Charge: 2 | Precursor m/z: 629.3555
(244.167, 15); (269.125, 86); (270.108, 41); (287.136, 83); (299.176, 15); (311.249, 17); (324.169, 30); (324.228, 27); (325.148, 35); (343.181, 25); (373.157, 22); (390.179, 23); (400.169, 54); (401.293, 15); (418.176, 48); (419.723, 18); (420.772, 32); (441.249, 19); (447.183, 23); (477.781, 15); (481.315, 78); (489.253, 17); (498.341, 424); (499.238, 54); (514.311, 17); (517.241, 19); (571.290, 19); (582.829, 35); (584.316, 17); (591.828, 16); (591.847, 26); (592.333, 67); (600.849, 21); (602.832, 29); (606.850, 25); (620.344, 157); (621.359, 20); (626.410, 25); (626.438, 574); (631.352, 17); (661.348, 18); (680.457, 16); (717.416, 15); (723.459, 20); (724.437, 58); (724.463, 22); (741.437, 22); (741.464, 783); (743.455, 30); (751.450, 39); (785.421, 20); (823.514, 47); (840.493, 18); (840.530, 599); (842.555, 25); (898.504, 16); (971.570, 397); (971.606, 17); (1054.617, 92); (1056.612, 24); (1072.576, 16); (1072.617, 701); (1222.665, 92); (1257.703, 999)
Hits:
1. GQTMVDKPLLR (near certain, 99%)
Calculated mass: 1256.6911 Da; Precursor mass error: +4.3 ppm; Backbone bonds with an ion: 8 of 10; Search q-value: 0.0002
Fragment matches: b3-H2O 269.125 | b3-NH3 270.108 | b3 287.136 | internal-PLL 324.228 | a4 390.179 | b4-H2O 400.169 | y3 401.293 | b4 418.176 | y7++ 420.772 | y8-NH3++ 477.781 | y4-NH3 481.315 | a5 489.253 | y4 498.341 | b5-H2O 499.238 | b5 517.241 | y10-H2O++ 591.828 | y10-NH3++ 592.333 | y10++ 600.849 | precursor-H2O++ 620.344 | y5 626.438 | y6-H2O 723.459 | y6-NH3 724.437 | y6 741.464 | y7-NH3 823.514 | y7 840.530 | y8 971.570 | y9-H2O 1054.617 | y9 1072.617 | precursor 1257.703

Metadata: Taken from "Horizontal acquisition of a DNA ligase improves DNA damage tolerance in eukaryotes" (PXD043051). Species sampled: Adineta vaga. Recorded for this sample: material: whole animal soluble protein extract. Proteins were digested with trypsin. What were the spectra measured on? timsTOF Pro.